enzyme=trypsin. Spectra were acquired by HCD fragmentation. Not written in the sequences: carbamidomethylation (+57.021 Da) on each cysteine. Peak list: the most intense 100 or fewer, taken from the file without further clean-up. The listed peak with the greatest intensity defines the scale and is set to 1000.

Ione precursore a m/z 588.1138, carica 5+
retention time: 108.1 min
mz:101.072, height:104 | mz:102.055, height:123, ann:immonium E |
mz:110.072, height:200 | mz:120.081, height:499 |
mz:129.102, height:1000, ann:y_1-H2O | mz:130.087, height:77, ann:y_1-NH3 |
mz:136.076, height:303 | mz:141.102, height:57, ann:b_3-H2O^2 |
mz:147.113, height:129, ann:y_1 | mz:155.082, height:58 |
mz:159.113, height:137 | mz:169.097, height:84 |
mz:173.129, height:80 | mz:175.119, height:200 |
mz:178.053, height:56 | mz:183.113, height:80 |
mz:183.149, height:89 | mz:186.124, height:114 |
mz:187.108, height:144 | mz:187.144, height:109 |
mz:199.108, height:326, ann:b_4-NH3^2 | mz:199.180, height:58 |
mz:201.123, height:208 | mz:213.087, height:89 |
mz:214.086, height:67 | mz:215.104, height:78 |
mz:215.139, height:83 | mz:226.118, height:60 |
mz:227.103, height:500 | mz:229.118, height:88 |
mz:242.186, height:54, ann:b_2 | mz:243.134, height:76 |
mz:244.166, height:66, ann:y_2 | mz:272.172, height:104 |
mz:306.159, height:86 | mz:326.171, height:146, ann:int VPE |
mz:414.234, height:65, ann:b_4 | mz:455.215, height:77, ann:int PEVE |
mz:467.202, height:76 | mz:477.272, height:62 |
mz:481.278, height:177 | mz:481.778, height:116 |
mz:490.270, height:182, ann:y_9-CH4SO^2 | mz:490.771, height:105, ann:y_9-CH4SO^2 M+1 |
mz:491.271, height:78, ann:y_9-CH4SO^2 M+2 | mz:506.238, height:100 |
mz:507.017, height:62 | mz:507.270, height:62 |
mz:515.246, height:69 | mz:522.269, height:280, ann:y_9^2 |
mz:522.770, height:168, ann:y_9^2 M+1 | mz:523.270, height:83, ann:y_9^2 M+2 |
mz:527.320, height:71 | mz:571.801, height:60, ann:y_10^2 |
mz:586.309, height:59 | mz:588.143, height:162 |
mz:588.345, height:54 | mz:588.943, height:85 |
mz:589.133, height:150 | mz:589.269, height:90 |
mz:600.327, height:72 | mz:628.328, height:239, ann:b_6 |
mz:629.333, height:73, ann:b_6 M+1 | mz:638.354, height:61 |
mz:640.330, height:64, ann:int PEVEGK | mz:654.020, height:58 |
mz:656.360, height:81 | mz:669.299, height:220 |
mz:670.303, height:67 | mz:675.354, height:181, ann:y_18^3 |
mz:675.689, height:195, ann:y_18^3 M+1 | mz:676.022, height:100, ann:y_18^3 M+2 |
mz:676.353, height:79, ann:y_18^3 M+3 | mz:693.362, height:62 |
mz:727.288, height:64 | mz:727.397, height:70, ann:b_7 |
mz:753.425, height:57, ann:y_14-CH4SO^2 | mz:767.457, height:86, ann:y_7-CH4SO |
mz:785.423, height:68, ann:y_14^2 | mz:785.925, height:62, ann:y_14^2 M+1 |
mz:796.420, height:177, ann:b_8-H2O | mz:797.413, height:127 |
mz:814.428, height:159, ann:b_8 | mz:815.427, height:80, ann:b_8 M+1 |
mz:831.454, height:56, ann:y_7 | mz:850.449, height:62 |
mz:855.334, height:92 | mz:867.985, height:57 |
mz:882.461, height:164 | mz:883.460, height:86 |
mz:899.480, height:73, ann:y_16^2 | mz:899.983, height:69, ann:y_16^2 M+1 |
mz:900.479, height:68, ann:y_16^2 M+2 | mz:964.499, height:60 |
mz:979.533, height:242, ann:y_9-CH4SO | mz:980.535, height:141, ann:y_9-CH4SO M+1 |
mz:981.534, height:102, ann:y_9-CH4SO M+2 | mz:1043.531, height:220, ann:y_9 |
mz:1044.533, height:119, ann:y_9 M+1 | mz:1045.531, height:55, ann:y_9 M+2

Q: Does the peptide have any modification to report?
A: Yes, the peptide bears oxidation on M21.

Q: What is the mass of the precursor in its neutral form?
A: The m/z less the proton mass (1.00728), all multiplied by 5, is 2935.533 Da.

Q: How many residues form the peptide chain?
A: It contains 27 residues.

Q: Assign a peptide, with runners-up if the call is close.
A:
#1 IKGDVDVSVPEVEGKLEVPDM[Oxidation]NIRGPK (prob. 0.99)

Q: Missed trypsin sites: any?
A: The number of missed sites is 3: after K2, K15 and R24.

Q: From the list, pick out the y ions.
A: y1, y2, y7, y9, y10, y14, y16 and y18.

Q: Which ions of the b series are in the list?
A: b2, b4, b6, b7 and b8.

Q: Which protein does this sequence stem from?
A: Neuroblast differentiation-associated protein AHNAK (AHNAK, Q09666), residues 2467 to 2493.